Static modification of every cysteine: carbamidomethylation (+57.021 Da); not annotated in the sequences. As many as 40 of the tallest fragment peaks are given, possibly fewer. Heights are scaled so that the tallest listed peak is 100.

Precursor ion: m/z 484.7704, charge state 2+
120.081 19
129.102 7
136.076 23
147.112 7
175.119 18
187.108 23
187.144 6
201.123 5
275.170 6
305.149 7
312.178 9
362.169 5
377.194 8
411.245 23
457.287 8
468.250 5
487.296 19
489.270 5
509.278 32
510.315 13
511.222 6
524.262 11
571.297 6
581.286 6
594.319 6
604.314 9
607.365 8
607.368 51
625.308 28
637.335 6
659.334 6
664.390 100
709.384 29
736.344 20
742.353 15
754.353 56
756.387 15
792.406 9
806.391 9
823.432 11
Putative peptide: (fo)-IYGPVVHR (0.85)
Mods: formylation on the N-terminus
Molecular formula: C45H69N13O11
Monoisotopic mass: 967.5240 Da
Bond coverage: 6 of 7
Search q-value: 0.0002
Neutral mass: 967.526 Da
Stretches of unproven order: I1-Y2
Annotated peaks: 136.076 imm. Y, 175.119 y1, 305.149 b2, 312.178 y2, 362.169 b3, 411.245 y3, 510.315 y4, 607.368 y5, 664.390 y6

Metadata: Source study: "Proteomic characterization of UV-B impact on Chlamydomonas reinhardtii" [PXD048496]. Sample origin: Chlamydomonas reinhardtii. Sample conditions: material: cells, membrane-enriched pellet; treatment: UV-B; time: 16 h; medium: High Salt Medium. The digest was prepared with trypsin. Recorded on Q Exactive HF.